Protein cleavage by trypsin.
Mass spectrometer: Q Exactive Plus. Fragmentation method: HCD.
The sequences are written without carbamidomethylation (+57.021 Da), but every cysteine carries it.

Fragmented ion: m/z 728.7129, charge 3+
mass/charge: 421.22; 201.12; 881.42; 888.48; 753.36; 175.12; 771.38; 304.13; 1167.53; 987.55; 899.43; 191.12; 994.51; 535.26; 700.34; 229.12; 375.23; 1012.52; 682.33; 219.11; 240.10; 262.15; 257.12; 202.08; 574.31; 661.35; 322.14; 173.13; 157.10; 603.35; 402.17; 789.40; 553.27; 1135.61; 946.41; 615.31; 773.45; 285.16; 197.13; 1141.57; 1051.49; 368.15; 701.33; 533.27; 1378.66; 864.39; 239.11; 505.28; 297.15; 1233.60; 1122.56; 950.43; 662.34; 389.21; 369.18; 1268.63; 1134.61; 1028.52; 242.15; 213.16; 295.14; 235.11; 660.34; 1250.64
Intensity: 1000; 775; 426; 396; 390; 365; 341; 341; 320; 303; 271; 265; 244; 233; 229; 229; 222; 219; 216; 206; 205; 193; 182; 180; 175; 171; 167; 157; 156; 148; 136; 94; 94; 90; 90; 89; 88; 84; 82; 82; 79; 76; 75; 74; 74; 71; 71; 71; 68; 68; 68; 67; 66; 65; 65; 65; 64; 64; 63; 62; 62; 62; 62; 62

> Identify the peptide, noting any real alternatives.
FANSLVGVQQQLQAFNTYR
P(correct): 99%
Alternative assignments: none

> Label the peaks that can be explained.
y3-H2O: 421.22
internal SL: 201.12
y7-H2O: 881.42
y6-H2O: 753.36
y1: 175.12
y6: 771.38
y7: 899.43
a2: 191.12
y8-H2O: 994.51
y4-H2O: 535.26
y5: 700.34
y8: 1012.52
y5-H2O: 682.33
b2: 219.11
internal QQ: 257.12
internal NS: 202.08
internal SL-CO: 173.13
internal VG: 157.10
b4-H2O: 402.17
y4: 553.27
b6-NH3: 615.31
internal GVQ: 285.16
b5: 533.27
a5: 505.28
y9-H2O: 1122.56
y10: 1268.63
internal QL: 242.15
internal LV: 213.16